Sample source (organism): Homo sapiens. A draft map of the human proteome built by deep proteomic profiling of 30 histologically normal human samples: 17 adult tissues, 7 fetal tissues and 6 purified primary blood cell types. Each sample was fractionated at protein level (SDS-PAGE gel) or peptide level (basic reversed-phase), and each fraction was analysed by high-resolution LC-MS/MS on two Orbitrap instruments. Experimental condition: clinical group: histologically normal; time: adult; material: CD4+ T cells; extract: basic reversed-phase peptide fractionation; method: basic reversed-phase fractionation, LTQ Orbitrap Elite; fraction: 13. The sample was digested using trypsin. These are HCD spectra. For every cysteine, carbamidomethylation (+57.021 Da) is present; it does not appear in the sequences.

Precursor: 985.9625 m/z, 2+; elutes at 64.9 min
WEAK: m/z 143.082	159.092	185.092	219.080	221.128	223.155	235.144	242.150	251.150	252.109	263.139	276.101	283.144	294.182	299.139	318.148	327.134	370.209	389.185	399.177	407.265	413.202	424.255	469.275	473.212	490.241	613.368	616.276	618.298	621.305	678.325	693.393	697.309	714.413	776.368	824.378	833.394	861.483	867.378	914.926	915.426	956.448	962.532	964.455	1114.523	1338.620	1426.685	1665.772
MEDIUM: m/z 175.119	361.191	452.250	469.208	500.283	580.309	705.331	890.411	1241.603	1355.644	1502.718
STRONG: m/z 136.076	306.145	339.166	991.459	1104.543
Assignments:
136.076 immonium Y
143.082 b1
159.092 immonium W
175.119 y1
223.155 int HI-28
251.150 int HI
252.109 int NH
299.139 int YY-28
306.145 b2
327.134 int YY
399.177 int FNH
469.208 b3
473.212 y3-17
490.241 y3
616.276 b4
618.298 y4
621.305 y10^2+
678.325 y11^2+
705.331 y5
776.368 y6
833.394 y13^2+
867.378 b6
890.411 y7
914.926 y14^2+
915.426 y14^2+ isotope
991.459 y8
1104.543 y9
1241.603 y10
1338.620 y11-17
1355.644 y11
1502.718 y12
1665.772 y13
Best match: (carb)-VYYFNHITNASQWER
Confidence in the match: firm, 99%
Monoisotopic mass: 1969.9071 Da
Bonds covered: 13 of 14